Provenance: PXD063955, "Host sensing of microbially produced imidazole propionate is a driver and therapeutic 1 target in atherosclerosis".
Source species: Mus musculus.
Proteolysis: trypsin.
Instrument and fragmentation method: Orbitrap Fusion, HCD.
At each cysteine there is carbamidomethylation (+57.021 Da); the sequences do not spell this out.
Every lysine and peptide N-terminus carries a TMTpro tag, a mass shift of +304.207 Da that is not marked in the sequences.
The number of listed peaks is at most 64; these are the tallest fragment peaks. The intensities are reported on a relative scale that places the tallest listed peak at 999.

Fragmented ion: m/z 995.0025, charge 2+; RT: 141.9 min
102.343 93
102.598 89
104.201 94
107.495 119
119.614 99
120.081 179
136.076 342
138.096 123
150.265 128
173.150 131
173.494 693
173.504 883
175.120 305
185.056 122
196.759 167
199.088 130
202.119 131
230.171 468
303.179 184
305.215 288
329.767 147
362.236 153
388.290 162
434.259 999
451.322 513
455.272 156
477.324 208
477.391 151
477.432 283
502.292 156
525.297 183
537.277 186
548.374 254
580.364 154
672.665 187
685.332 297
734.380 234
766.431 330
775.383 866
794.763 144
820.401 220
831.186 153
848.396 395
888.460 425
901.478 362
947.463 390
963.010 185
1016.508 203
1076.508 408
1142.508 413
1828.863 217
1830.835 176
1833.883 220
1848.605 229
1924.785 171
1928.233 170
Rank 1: GYCYVEFGEEK - secure
Formula: C78[13C]14H135N15[15N]4O27S | Calculated mass: 1987.9847 Da | Precursor mass error: +2.9 ppm | Bond coverage: 9 of 10 | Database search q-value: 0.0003 | Source protein: Spliceosome associated factor 3, U4/U6 recycling protein (Sart3, Q9JLI8) | Location: 747-757 | Species: Mus musculus | Measured neutral mass: 1987.990 Da | Order not fixed by the main ion series: G8-E9
Marked peaks: 120.081 immonium F, 136.076 immonium Y, 305.215 tag ion, 362.236 b1+, 451.322 y1+, 525.297 b2+, 580.364 y2+, 685.332 b3+, 766.431 y4+, 820.401 a4+, 848.396 b4+, 947.463 b5+, 1076.508 b6+